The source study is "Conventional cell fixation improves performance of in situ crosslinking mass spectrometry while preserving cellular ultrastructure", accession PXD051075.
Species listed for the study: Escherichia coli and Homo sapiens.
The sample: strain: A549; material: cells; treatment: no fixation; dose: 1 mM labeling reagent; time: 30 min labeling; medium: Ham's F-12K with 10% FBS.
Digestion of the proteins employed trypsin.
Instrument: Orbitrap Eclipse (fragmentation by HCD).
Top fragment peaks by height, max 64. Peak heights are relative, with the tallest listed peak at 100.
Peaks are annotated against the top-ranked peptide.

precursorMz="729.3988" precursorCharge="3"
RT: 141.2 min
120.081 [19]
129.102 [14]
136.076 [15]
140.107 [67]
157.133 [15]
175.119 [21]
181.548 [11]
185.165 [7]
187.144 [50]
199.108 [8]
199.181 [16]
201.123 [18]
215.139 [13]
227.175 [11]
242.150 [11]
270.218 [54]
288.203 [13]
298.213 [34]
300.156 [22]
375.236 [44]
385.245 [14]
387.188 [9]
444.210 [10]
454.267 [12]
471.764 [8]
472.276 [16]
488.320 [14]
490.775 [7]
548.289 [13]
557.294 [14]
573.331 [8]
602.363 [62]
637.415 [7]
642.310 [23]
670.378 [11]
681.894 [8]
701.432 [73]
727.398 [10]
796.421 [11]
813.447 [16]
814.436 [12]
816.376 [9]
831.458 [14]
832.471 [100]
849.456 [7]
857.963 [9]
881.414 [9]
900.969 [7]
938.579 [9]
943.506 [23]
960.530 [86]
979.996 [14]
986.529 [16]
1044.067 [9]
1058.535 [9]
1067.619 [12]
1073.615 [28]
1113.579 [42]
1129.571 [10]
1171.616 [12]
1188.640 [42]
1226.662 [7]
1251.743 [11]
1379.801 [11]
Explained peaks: 175.119 -> y1 | 288.203 -> y2 | 375.236 -> y3 | 488.320 -> y4 | 602.363 -> y5 | 701.432 -> y6 | 832.471 -> y7 | 960.530 -> y8 | 1073.615 -> y9 | 1188.640 -> y10 | 857.963 -> y15^2+ | 298.213 -> b2 | 385.245 -> b3 | 472.276 -> b4 | 670.378 -> b6 | 727.398 -> b7 | 814.436 -> b8 | 1113.579 -> b10 | 557.294 -> b10^2+ | 1226.662 -> b11 | 943.506 -> y8-17 | 471.764 -> y8-18^2+ | 1171.616 -> y10-17 | 849.456 -> y15-17^2+ | 454.267 -> b4-18 | 796.421 -> b8-18 | 490.775 -> b9-18^2+ | 548.289 -> b10-18^2+ | 157.133 -> a1 | 270.218 -> a2 | 199.108 -> int PT | 201.123 -> int IS | 242.150 -> int LQ | 300.156 -> int K(+56.03)D | 387.188 -> int SK(+56.03)D | 444.210 -> int GSK(+56.03)D | 642.310 -> int PTGSK(+56.03)D
Candidate: (+56.03)-KISSPTGSK(+56.03)DLQMVNISLR (prob. 45%) / K(+56.03)ISSPTGSK(+56.03)DLQMVNISLR (prob. 20%)
Neutral mass: 2185.175 Da